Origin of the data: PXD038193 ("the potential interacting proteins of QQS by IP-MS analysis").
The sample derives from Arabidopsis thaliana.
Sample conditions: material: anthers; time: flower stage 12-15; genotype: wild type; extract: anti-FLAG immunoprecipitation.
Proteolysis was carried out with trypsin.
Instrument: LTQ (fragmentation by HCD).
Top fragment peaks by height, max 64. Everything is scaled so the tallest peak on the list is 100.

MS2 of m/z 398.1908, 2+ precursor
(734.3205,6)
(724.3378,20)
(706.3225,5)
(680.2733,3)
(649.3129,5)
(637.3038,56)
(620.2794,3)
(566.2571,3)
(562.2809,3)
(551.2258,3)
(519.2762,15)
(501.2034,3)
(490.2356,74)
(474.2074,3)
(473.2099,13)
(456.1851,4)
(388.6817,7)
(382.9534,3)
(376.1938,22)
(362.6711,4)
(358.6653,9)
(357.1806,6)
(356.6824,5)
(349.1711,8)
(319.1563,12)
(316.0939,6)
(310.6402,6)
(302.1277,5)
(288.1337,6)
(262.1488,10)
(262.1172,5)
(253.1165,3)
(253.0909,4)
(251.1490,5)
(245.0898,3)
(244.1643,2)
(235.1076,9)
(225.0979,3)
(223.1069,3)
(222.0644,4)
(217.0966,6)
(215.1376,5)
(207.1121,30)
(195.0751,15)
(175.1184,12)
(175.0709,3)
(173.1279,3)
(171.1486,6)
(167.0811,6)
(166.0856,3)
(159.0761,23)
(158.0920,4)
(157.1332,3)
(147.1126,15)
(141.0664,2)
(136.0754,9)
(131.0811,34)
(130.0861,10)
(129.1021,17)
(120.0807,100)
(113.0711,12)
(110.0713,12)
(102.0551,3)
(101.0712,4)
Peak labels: {"175.1184": "y1", "262.1488": "y2", "376.1938": "y3", "490.2356": "y4", "637.3038": "y5", "319.1563": "y5^2", "724.3378": "y6", "362.6711": "y6^2", "159.0761": "b2", "158.0920": "y1-NH3", "473.2099": "y4-NH3", "620.2794": "y5-NH3", "310.6402": "y5-NH3^2", "706.3225": "y6-H2O", "141.0664": "b2-H2O", "288.1337": "b3-H2O", "131.0811": "a2", "207.1121": "internal-SF-CO", "217.0966": "internal-SF-H2O", "235.1076": "internal-SF", "262.1172": "internal-FN", "120.0807": "F immonium"}
Assignment: ASFNNSR
Assignment confidence: 0.99
Formula: C32H50N12O12
Error: -0.1 ppm
Explained intensity: 65%
Protein match: Photosystem II protein D1 (psbA, P83755)
Location: 263-269
Organism: Arabidopsis thaliana
Neutral mass: 794.367 Da
Residues whose order the peaks leave open: none